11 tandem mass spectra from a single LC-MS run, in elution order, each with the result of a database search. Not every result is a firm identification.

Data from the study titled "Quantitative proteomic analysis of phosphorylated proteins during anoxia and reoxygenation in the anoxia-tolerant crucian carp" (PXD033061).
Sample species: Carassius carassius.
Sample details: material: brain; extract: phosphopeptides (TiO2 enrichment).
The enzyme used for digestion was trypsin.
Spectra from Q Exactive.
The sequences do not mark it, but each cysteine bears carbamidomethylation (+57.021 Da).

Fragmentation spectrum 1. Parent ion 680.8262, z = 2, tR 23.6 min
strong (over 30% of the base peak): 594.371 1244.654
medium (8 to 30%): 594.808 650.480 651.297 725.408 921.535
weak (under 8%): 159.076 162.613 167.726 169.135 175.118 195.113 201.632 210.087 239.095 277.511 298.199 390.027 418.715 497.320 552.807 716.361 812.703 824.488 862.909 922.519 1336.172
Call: GTS[Phospho]NPVMPPPRK
Estimated confidence: 0.99
Explained peaks: 497.320 is y4+ | 594.371 is y5+ | 725.408 is y6+ | 824.488 is y7+ | 921.535 is y8+ | 159.076 is b2+ | 552.807 is y10-H3PO4++ | 195.113 is internal PP

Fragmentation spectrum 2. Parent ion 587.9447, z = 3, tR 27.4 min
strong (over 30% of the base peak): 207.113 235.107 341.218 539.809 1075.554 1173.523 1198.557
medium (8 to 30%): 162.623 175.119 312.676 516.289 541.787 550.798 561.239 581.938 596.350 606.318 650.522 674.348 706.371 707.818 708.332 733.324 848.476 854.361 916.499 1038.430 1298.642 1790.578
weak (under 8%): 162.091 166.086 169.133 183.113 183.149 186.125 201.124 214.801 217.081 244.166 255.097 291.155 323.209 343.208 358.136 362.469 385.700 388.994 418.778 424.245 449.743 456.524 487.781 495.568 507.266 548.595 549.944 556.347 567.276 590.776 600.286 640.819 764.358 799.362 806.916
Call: SFLSEPSS[Phospho]PGHSKPPK
Estimated confidence: 0.90
Alternative assignments: SFLSEPS[Phospho]SPGHSKPPK (confidence 0.05)
Positional isomers that this scan does not fully resolve.
Explained peaks for the first candidate: 244.166 is y2+ | 341.218 is y3+ | 556.347 is y5+ | 424.245 is y8++ | 1198.557 is y11+ | 707.818 is y13++ | 764.358 is y14++ | 235.107 is b2+ | 323.209 is y3-H2O+ | 916.499 is y9-H3PO4+ | 550.798 is y11-H3PO4++ | 590.776 is y11-H2O++ | 799.362 is b15-H2O++ | 207.113 is a2+ | 581.938 is precursor-H2O+++ | 507.266 is internal PGHSK

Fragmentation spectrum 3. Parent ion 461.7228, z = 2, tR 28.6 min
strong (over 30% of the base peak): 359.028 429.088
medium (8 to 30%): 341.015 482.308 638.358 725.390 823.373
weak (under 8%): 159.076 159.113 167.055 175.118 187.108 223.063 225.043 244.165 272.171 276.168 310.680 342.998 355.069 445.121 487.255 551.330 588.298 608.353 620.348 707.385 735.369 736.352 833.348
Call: VSSS[Phospho]PLPR
Estimated confidence: 0.98
Explained peaks: 175.118 is y1+ | 272.171 is y2+ | 482.308 is y4+ | 823.373 is y7+ | 187.108 is b2+ | 551.330 is y5-H3PO4+ | 276.168 is y5-H3PO4++ | 638.358 is y6-H3PO4+ | 725.390 is y7-H3PO4+ | 159.113 is a2+

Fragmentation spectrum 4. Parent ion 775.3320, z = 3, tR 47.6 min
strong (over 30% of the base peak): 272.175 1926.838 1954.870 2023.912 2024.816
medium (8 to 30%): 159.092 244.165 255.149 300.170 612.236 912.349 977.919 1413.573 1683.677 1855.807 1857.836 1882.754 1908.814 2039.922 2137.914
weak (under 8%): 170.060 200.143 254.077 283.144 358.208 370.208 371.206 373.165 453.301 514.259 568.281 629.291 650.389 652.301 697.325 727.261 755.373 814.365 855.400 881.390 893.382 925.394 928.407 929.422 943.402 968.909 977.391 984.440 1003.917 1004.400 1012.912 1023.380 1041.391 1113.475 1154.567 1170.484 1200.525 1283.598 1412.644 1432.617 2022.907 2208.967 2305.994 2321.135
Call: WLAAGRPDESAEEGQDGSGS[Phospho]PK
Estimated confidence: 0.85
Alternative assignments: WLAAGRPDESAEEGQDGS[Phospho]GSPK (confidence 0.15)
Positional isomers that this scan does not fully resolve.
Explained peaks for the first candidate: 244.165 is y2+ | 612.236 is y6+ | 727.261 is y7+ | 912.349 is y9+ | 1041.391 is y10+ | 1882.754 is y18+ | 977.391 is y19++ | 2024.816 is y20+ | 1012.912 is y20++ | 2137.914 is y21+ | 300.170 is b2+ | 371.206 is b3+ | 1154.567 is b11+ | 1283.598 is b12+ | 1412.644 is b13+ | 370.208 is y4-H3PO4+ | 514.259 is y6-H3PO4+ | 629.291 is y7-H3PO4+ | 814.365 is y9-H3PO4+ | 943.402 is y10-H3PO4+ | 1023.380 is y10-H2O+ | 1855.807 is y19-H3PO4+ | 928.407 is y19-H3PO4++ | 1926.838 is y20-H3PO4+ | 1003.917 is y20-H2O++ | 1004.400 is y20-NH3++ | 2039.922 is y21-H3PO4+ | 272.175 is a2+ | 159.092 is W immonium

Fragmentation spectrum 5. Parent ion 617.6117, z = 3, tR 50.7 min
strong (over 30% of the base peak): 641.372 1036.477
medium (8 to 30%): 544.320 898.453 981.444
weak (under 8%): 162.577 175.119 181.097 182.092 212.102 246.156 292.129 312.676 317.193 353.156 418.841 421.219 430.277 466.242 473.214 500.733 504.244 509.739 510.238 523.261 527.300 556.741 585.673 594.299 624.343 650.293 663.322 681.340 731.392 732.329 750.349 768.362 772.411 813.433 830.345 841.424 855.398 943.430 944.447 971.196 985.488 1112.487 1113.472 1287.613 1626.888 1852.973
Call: SAGHLGASSSGS[Phospho]MPNLAAR
Estimated confidence: 0.98
Explained peaks: 175.119 is y1+ | 246.156 is y2+ | 317.193 is y3+ | 430.277 is y4+ | 544.320 is y5+ | 641.372 is y6+ | 772.411 is y7+ | 353.156 is b4+ | 466.242 is b5+ | 523.261 is b6+ | 594.299 is b7+ | 768.362 is b9+ | 855.398 is b10+ | 624.343 is y6-NH3+ | 312.676 is y6-NH3++ | 421.219 is y8-H3PO4++ | 898.453 is y9-H3PO4+ | 985.488 is y10-H3PO4+ | 1287.613 is y14-H3PO4+ | 663.322 is b8-H2O+ | 750.349 is b9-H2O+ | 981.444 is b12-H3PO4+ | 1112.487 is b13-H3PO4+ | 556.741 is b13-H3PO4++ | 830.345 is b18-NH3++ | 212.102 is internal PN

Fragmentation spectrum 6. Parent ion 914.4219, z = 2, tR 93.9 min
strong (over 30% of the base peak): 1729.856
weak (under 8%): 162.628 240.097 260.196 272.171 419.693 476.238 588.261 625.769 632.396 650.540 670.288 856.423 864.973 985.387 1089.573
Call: [Acetyl]-AS[Phospho]GGESKNDDLSTAILK
Estimated confidence: 0.55
Alternative assignments: [Acetyl]-ASGGES[Phospho]KNDDLSTAILK (confidence 0.35)
Positional isomers that this scan does not fully resolve.
Explained peaks for the first candidate: 260.196 is y2+ | 632.396 is y6+ | 1089.573 is y10+ | 240.097 is b3-H3PO4+ | 985.387 is b10-H3PO4+

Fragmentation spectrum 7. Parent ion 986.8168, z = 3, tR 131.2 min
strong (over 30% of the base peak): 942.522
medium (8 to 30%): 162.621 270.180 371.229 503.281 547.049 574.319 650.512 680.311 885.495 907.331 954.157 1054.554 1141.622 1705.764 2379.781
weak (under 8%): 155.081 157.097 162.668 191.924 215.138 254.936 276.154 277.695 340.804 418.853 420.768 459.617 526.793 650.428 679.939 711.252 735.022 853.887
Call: GVLTPGTS[Phospho]PTQAGPDLGGMAQGPTIAQVEK
Estimated confidence: 0.70
Alternative assignments: GVLTPGT[Phospho]SPTQAGPDLGGMAQGPTIAQVEK (confidence 0.10); GVLTPGTSPT[Phospho]QAGPDLGGMAQGPTIAQVEK (confidence 0.05)
Positional isomers that this scan does not fully resolve.
Explained peaks for the first candidate: 276.154 is y2+ | 503.281 is y4+ | 574.319 is y5+ | 885.495 is y8+ | 942.522 is y9+ | 1141.622 is y11+ | 157.097 is b2+ | 270.180 is b3+ | 371.229 is b4+ | 526.793 is y10-H2O++ | 954.157 is precursor-H3PO4+++ | 155.081 is internal PG | 215.138 is internal LT

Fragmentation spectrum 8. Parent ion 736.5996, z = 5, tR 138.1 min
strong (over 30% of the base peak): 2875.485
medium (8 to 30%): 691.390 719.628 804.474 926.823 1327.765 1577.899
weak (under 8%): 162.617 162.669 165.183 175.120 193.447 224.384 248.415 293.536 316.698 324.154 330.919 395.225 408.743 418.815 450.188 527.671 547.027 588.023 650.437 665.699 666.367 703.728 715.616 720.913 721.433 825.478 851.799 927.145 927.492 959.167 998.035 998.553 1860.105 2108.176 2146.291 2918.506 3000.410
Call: LIQHAQIPPEDSEIITNMAHLGVPIITDSTLRR
Estimated confidence: 0.90
Explained peaks: 175.120 is y1+ | 316.698 is y5++ | 1327.765 is y12+ | 1577.899 is y14+ | 998.035 is y18++ | 665.699 is y18+++ | 2108.176 is y19+ | 926.823 is y25+++ | 2875.485 is y26+ | 959.167 is y26+++ | 691.390 is b6+ | 804.474 is b7+ | 324.154 is internal PPE

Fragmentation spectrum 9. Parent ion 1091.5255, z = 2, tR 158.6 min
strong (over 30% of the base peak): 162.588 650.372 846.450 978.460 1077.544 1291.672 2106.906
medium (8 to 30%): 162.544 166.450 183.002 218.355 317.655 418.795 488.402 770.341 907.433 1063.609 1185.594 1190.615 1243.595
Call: DDLFNTNATIVATLTDACAR
Estimated confidence: 0.90
Explained peaks: 907.433 is y8+ | 978.460 is y9+ | 1077.544 is y10+ | 1190.615 is y11+ | 1291.672 is y12+

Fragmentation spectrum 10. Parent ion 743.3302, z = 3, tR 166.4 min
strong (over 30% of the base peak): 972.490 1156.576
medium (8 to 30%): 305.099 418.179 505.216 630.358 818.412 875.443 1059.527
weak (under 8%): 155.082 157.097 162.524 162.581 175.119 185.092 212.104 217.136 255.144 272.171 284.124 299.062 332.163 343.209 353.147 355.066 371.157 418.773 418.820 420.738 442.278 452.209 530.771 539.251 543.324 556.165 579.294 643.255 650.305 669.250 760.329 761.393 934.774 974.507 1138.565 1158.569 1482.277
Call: [Acetyl]-MMLSSS[Phospho]VDVPSPGGMSTVAPR
Estimated confidence: 0.60
Alternative assignments: [Acetyl]-MMLSS[Phospho]SVDVPSPGGMSTVAPR (confidence 0.30)
Positional isomers that this scan does not fully resolve.
Explained peaks for the first candidate: 175.119 is y1+ | 272.171 is y2+ | 343.209 is y3+ | 442.278 is y4+ | 543.324 is y5+ | 630.358 is y6+ | 761.393 is y7+ | 818.412 is y8+ | 875.443 is y9+ | 972.490 is y10+ | 1059.527 is y11+ | 1156.576 is y12+ | 305.099 is b2+ | 418.179 is b3+ | 505.216 is b4+ | 255.144 is y2-NH3+ | 1138.565 is y12-H2O+ | 760.329 is b7-H3PO4+ | 155.082 is internal PG | 157.097 is internal PS-CO | 185.092 is internal PS | 212.104 is internal PGG | 332.163 is internal MLS

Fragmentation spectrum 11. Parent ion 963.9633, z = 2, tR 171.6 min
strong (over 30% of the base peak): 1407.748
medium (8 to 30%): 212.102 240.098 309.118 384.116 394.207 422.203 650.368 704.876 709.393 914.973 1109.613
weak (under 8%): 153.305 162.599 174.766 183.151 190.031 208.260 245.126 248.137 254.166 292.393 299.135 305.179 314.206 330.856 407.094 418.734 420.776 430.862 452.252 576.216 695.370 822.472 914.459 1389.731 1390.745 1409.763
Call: [Gln->pyro-Glu]-QQS[Phospho]IPNSSSLLGSLFGTK
Estimated confidence: 0.60
Alternative assignments: [Gln->pyro-Glu]-QQSIPNS[Phospho]SSLLGSLFGTK (confidence 0.20)
Positional isomers that this scan does not fully resolve.
Explained peaks for the first candidate: 305.179 is y3+ | 452.252 is y4+ | 709.393 is y7+ | 822.472 is y8+ | 1109.613 is y11+ | 1407.748 is y14+ | 240.098 is b2+ | 407.094 is b3+ | 1389.731 is y14-H2O+ | 1390.745 is y14-NH3+ | 695.370 is y14-H2O++ | 309.118 is b3-H3PO4+ | 422.203 is b4-H3PO4+ | 212.102 is a2+ | 914.973 is precursor-H3PO4++ | 299.135 is internal PNS | 314.206 is internal SLL